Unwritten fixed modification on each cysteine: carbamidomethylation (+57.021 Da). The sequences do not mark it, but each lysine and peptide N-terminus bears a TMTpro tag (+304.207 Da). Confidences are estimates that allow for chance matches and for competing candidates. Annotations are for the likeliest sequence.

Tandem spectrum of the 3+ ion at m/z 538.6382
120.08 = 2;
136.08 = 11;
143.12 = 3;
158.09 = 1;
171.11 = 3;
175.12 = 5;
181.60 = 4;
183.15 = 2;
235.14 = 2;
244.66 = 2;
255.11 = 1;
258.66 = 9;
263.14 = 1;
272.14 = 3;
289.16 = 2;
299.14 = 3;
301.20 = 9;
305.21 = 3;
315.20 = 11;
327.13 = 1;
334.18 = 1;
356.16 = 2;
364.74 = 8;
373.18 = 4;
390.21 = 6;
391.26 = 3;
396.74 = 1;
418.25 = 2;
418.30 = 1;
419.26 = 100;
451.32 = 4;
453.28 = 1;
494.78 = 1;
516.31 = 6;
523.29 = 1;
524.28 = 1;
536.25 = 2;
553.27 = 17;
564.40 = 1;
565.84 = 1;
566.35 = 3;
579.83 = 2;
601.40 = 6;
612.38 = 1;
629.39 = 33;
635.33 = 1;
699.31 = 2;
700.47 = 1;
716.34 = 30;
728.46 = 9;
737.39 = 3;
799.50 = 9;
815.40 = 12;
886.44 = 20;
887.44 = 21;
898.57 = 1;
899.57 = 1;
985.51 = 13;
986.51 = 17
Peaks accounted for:
175.12 → y1+ +R
289.16 → y2+ +N
390.21 → y3+ +T
553.27 → y4+ +Y
716.34 → y5+ +Y
815.40 → y6+ +V
886.44 → y7+ +A
985.51 → y8+ +V
419.26 → b1+ +N
516.31 → b2+ +P
629.39 → b3+ +L
728.46 → b4+ +V
799.50 → b5+ +A
898.57 → b6+ +V
158.09 → y1-NH3+
272.14 → y2-NH3+
373.18 → y3-NH3+
536.25 → y4-NH3+
699.31 → y5-NH3+
391.26 → a1+
601.40 → a3+
700.47 → a4+
143.12 → int. VA-CO
171.11 → int. VA
235.14 → int. VY-CO
263.14 → int. VY
299.14 → int. YY-CO
327.13 → int. YY
334.18 → int. AVY
136.08 → Imm-Y
305.21 → whole tag
887.44 → y7+ M+1
Assignment: NPLVAVYYTNR
Confidence: confident, 99%
PTMs: only the fixed ones
Chemical formula: C68[13C]7H117N17[15N]2O20
Calculated mass: 1612.8898 Da
Precursor mass error: +1.8 ppm
Explained intensity: 78%
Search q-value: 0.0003
Source protein: E3 ubiquitin-protein ligase CHIP (Stub1, Q9WUD1)

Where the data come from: Derived from Mus musculus. The protein sample was treated with trypsin for digestion. Spectra were recorded on Orbitrap Eclipse using HCD fragmentation.